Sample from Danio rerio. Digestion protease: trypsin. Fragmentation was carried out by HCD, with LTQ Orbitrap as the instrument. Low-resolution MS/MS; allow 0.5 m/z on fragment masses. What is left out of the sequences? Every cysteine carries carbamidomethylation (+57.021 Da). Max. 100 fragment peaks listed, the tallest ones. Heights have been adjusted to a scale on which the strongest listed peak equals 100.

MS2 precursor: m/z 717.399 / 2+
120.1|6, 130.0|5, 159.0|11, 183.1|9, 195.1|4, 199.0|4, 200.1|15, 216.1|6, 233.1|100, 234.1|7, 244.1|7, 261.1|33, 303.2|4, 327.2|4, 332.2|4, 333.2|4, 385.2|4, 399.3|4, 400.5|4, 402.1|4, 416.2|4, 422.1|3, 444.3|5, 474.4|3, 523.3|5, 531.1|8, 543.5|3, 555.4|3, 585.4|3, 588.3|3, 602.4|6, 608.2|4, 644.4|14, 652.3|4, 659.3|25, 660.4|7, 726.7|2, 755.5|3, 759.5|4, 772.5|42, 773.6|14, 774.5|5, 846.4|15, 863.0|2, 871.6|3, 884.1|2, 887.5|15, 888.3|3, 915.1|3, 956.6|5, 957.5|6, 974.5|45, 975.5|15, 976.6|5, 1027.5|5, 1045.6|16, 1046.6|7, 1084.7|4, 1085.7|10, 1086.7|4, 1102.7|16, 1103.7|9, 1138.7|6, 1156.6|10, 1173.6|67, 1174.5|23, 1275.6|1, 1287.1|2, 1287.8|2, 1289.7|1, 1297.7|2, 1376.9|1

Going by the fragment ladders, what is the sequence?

Precursor m/z 717.399, charge 2+, neutral mass 1432.783 Da.

From a start of water plus a proton (19.018), the y ions read from the C-terminal end:
y2 303.2: +284.2 = a gap that could be F + H, or H + M(+15.99), or K/Q + R
y3 416.2: +113.0 = L/I
y4 602.4: +186.2 = W
y5 659.3: +56.9 = G
y6 772.5: +113.2 = L/I
y7 887.5: +115.0 = D
y8 974.5: +87.0 = S
y9 1102.7: +128.2 = K/Q
y10 1173.6: +70.9 = A
What is left from the last y ion to MH+: 260.2 = a gap that could be E + M, or F + L/I, or L/I + M(+15.99), or P + Y

b ladder (N-terminus first), start = proton (1.007):
b2 261.1: +260.1 = a gap that could be E + M, or F + L/I, or L/I + M(+15.99), or P + Y
b3 332.2: +71.1 = A

From these steps alone: (260.1 Da)A(K/Q)SDLGWL(284.2 Da). I and L are not distinguished.

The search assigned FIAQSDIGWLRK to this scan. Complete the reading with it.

FI accounts for the 260.1 gap (calc. 260.152).
RK accounts for the 284.2 gap (calc. 284.196).
Whole peptide: calculated 1432.783 Da, measured 1432.783.

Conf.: very high
What each peak is: 130.0: y1-NH3 | 159.0: imm. W | 233.1: a2 | 244.1: b2-NH3 | 261.1: b2 | 303.2: y2 | 332.2: b3 | 399.3: y3-NH3 | 416.2: y3 | 444.3: y7++ | 585.4: y4-NH3 | 602.4: y4 | 659.3: y5 | 660.4: y5 isotope | 755.5: y6-NH3 | 772.5: y6 | 773.6: y6 isotope | 887.5: y7 | 888.3: y7 isotope | 956.6: y8-H2O | 957.5: y8-NH3 | 974.5: y8 | 975.5: y8 isotope | 1084.7: y9-H2O | 1102.7: y9 | 1103.7: y9 isotope | 1156.6: y10-NH3 | 1173.6: y10 | 1174.5: y10 isotope